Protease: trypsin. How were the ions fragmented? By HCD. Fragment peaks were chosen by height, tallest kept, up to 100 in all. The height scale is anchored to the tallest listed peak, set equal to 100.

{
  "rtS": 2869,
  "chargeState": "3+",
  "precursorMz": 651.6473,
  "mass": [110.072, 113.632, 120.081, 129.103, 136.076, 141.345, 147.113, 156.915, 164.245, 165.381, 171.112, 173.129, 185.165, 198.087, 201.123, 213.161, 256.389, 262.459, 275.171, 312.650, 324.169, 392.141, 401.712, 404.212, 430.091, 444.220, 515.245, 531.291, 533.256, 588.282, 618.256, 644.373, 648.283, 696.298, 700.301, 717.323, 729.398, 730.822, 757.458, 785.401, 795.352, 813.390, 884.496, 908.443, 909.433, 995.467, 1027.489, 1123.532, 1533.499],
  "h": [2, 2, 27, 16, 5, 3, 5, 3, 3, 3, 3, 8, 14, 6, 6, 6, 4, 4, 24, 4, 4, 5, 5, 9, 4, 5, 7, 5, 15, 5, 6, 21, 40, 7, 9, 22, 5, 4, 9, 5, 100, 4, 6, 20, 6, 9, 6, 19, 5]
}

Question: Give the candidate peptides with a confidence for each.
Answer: VLNNM[+15.9949]EIGASLFDEEGAK
Match confidence: almost certain
Competing matches: -

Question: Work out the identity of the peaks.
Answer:
y1+ +K 147.113
y3+ +GA 275.171
y4+ +E 404.212
y5+ +E 533.256
y6+ +D 648.283
y7+ +F 795.352
y8+ +L 908.443
y9+ +S 995.467
y11+ +GA 1123.532
b2+ +VL 213.161
b5+ +NNM[+15.9949] 588.282
b6+ +E 717.323
y1-H2O+ 129.103
y2-NH3+ 201.123
y5-H2O+ 515.245
b6-NH3+ 700.301
b10-H2O+ 1027.489
a2+ 185.165
internal-IG 171.112
imm F 120.081

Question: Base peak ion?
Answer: The annotation at m/z 795.352 is y7+, which stands for the last 7 residues (FDEEGAK), charge 1+.

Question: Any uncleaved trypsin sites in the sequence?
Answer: None.